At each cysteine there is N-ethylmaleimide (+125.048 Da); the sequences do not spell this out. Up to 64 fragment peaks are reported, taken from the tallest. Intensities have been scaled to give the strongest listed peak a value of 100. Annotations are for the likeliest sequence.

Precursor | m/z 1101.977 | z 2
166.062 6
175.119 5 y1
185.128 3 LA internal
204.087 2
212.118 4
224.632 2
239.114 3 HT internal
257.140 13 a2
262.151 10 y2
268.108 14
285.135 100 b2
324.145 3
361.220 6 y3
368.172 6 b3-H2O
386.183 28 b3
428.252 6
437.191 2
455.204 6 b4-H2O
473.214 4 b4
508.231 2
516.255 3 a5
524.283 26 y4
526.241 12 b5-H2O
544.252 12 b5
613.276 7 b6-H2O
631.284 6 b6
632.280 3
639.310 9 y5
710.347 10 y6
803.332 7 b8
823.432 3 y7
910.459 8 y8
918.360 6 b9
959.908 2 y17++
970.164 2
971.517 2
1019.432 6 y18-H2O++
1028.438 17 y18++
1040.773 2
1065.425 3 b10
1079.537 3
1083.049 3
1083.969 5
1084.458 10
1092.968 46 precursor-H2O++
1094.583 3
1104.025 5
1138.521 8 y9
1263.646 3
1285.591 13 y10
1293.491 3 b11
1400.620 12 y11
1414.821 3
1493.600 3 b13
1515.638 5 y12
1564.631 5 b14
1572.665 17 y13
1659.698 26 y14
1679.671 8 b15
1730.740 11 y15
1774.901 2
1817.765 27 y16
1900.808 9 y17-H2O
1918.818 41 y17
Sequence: FHTSASGDDFCSLADYVSR
Reliability: 99%
Elemental formula: C95H135N25O34S
Calculated mass: 2201.9324 Da
Matched intensity: 86%
Cleavages seen: 18 of 18
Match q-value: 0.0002
Measured neutral mass: 2201.939 Da

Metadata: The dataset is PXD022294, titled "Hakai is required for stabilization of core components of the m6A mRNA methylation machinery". Taxon: Drosophila melanogaster. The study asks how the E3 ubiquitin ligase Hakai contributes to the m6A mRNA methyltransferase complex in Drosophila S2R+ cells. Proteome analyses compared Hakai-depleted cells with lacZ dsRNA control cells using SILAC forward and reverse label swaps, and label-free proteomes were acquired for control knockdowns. Sample conditions: strain: S2R+; material: cells; silac mix: Hakai knockdown (heavy) vs lacZ control knockdown (light), forward. The protease used was trypsin. Spectra from Q Exactive Plus, fragmentation method HCD.